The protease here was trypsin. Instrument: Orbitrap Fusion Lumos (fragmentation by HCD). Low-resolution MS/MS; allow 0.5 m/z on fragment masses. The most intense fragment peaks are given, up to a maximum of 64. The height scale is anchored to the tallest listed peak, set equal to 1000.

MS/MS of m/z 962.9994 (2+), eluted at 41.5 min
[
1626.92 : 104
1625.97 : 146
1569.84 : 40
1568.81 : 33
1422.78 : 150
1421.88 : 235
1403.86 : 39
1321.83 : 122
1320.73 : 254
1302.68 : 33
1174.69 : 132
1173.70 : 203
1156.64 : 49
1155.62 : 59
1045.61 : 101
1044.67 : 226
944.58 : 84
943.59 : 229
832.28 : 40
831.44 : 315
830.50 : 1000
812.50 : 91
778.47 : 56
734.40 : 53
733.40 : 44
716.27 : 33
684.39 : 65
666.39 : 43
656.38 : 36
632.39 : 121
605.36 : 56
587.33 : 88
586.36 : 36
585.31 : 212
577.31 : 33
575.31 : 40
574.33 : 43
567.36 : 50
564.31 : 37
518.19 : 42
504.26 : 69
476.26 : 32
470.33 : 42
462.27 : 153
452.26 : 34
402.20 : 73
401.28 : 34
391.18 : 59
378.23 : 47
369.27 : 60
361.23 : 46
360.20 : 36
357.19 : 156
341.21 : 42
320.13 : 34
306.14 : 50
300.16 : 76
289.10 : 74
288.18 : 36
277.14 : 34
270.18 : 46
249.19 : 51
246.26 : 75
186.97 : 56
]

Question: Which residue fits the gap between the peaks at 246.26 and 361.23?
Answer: Gap: 114.97 | Match: aspartate (D) | Residue mass: 115.03

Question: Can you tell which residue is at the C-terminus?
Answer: K (lysine).

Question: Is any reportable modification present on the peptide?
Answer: The answer is no.

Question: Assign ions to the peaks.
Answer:
246.26 → y2
361.23 → y3
462.27 → y4
632.39 → y6
733.40 → y7
830.50 → y8
943.59 → y9
1044.67 → y10
1173.70 → y11
1320.73 → y12
1421.88 → y13
1568.81 → y14
1625.97 → y15
186.97 → b2
300.16 → b3
357.19 → b4
504.26 → b5
605.36 → b6
812.50 → y8-H2O
1155.62 → y11-H2O
1302.68 → y12-H2O
1403.86 → y13-H2O
587.33 → b6-H2O
734.40 → b7-H2O
476.26 → a5
577.31 → a6
831.44 → y8 isotope
944.58 → y9 isotope
1045.61 → y10 isotope
1174.69 → y11 isotope
1321.83 → y12 isotope
1422.78 → y13 isotope
1569.84 → y14 isotope
1626.92 → y15 isotope

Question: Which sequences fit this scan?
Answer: DAIGFTFETLPTGITDVK, high, 99%

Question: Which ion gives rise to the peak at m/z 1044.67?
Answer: Ion: y10. m/z: 1044.67. Corresponds to the last 10 residues (TLPTGITDVK), charge 1+.